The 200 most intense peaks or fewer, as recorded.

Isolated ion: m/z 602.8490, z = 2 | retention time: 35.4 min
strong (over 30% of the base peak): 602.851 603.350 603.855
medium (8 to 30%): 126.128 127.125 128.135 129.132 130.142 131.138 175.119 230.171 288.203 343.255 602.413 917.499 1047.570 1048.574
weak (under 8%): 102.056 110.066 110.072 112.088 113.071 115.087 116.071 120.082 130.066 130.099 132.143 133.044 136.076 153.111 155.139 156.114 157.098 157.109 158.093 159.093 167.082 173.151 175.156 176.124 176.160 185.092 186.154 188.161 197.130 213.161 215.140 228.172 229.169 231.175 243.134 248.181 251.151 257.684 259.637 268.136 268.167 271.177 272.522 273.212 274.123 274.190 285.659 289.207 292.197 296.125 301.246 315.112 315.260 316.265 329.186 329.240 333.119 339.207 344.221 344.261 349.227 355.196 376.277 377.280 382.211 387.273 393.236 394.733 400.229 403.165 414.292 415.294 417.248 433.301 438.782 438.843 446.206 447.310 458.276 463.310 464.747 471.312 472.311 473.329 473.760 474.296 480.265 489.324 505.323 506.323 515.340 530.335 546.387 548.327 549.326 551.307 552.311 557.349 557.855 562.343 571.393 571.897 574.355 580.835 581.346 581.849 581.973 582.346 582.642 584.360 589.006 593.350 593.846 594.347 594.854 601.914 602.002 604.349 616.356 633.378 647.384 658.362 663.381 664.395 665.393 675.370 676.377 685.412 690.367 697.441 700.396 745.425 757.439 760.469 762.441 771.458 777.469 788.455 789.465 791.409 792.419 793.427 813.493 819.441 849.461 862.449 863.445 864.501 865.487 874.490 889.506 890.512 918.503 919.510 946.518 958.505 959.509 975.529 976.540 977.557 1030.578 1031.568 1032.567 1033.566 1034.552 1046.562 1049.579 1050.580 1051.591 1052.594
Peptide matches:
- (tmt)-IATC(cam)LELR	high, 99%
PTMs: a TMT 6/10/11-plex tag on the N-terminus and carbamidomethylation on C4; Molecular formula: C49[13C]4H94N13[15N]O15S; Matched intensity: 74%; Cleavages seen: 7 of 7; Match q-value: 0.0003; Protein: Axin interactor, dorsalization-associated protein (Aida, Q8C4Q6); Protein's organism: Mus musculus; Precursor neutral mass: 1203.683 Da
Matched peaks: {"175.119": "y1", "288.203": "y2", "417.248": "y3", "530.335": "y4", "690.367": "y5", "791.409": "y6", "862.449": "y7", "343.255": "b1", "414.292": "b2", "515.340": "b3", "675.370": "b4", "788.455": "b5", "917.499": "b6", "1030.578": "b7", "157.109": "y1-H2O", "158.093": "y1-NH3", "271.177": "y2-NH3", "315.260": "a1", "889.506": "a6", "593.846": "prec-H2O++", "602.851": "prec++", "215.140": "int. LE-CO", "243.134": "int. LE", "274.123": "int. C(cam)L", "403.165": "int. C(cam)LE", "446.206": "int. ATC(cam)L", "102.056": "Imm-E", "112.088": "Imm-R-NH3", "133.044": "Imm-C(cam)", "230.171": "cleaved tag", "126.128": "reporter", "127.125": "reporter", "128.135": "reporter", "129.132": "reporter", "130.142": "reporter", "131.138": "reporter", "132.143": "reporter isotope", "176.124": "y1 isotope", "231.175": "cleaved tag isotope", "289.207": "y2 isotope", "316.265": "a1 isotope", "344.261": "b1 isotope", "415.294": "b2 isotope", "594.347": "prec-H2O++ isotope", "594.854": "prec-H2O++ 2nd isotope", "603.350": "prec++ isotope", "603.855": "prec++ 2nd isotope", "676.377": "b4 isotope", "789.465": "b5 isotope", "792.419": "y6 isotope", "793.427": "y6 2nd isotope", "863.445": "y7 isotope", "890.512": "a6 isotope", "918.503": "b6 isotope", "919.510": "b6 2nd isotope"}

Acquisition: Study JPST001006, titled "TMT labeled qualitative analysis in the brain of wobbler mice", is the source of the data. The material is from Mus musculus. Brain proteins digested, TMT-labelled, pooled, high-pH reversed-phase fractionated; LC-MS/MS on Q Exactive. Sample details: material: brain; tmt mix: wobbler and wild type; fraction: 12. The enzyme used for digestion was trypsin. The instrument used was Q Exactive.